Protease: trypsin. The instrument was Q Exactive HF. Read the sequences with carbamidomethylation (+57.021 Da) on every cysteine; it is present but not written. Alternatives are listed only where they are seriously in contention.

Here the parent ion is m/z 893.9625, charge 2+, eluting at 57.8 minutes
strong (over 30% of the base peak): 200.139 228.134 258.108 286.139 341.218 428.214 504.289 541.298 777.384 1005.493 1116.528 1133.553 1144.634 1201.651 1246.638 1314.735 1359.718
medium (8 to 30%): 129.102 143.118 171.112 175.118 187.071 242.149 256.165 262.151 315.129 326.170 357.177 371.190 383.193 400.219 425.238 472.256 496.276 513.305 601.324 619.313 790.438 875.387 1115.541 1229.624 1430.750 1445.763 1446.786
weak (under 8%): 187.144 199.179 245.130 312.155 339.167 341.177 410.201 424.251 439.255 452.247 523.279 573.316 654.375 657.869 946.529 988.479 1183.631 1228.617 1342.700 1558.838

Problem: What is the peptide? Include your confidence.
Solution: GIDAALLQLDGTDNKSR
Reliability: 0.90
Not ruled out: -

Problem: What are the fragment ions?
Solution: 143.118 is a2, 171.112 is b2, 175.118 is y1, 187.071 is internal-DA, 242.149 is internal-LQ, 256.165 is internal-AAL, 258.108 is internal-DAA, 262.151 is y2, 286.139 is b3, 339.167 is b4-H2O, 357.177 is b4, 371.190 is internal-IDAA, 400.219 is a5, 410.201 is b5-H2O, 428.214 is b5, 504.289 is y4, 513.305 is a6, 541.298 is b6, 619.313 is y5, 654.375 is b7, 777.384 is y7, 875.387 is y8-NH3, 1005.493 is y9, 1115.541 is y10-H2O, 1116.528 is y10-NH3, 1133.553 is y10, 1228.617 is y11-H2O, 1246.638 is y11, 1342.700 is y12-NH3, 1359.718 is y12, 1430.750 is y13

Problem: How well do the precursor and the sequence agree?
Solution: m/z (calc) = 893.9683; error = -6.5 ppm.

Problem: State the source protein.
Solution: Enolase (eno, A0A1I7NV47, Hyphomicrobium facile), residues 89 to 105.

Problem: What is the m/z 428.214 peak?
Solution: The ion observed at m/z 428.214 is b5. It represents the first 5 residues (GIDAA), charge 1+.

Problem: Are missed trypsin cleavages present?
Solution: 1, on the C-terminal side of K15.